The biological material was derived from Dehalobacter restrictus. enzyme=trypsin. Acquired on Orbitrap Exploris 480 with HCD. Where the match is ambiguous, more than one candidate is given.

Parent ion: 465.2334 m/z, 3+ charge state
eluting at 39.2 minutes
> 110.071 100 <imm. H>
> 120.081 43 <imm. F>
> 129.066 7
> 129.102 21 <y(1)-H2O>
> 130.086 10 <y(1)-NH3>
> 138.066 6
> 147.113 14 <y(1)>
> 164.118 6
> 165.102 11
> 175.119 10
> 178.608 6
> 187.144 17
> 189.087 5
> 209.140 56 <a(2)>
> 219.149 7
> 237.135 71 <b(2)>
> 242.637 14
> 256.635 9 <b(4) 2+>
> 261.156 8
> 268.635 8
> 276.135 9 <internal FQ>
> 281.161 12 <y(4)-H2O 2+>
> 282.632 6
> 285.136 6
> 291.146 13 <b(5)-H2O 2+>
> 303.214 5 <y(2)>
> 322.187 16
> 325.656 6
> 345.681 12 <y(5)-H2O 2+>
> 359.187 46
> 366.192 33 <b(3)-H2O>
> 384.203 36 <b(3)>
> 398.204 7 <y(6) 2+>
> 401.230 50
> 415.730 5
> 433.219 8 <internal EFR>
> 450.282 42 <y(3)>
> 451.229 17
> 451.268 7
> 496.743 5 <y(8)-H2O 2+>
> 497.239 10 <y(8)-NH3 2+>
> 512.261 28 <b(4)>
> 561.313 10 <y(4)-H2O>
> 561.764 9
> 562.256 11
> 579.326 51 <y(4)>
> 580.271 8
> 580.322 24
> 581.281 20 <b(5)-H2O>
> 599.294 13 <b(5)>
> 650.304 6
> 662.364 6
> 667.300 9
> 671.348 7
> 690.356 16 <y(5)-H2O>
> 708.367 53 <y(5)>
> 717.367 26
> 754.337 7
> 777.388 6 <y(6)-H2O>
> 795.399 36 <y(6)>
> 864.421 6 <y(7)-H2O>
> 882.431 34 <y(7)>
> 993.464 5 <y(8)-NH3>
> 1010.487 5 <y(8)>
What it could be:
1. HVFQSSEEFRK	near certain
PTMs: none | Elemental formula: C62H92N18O19 | Calculated monoisotopic mass: 1392.6786 Da | Explained intensity: 68% | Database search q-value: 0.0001 | Protein match: Acetyl-coenzyme A synthetase (acs, A0A857DIY9) | Location: 13-23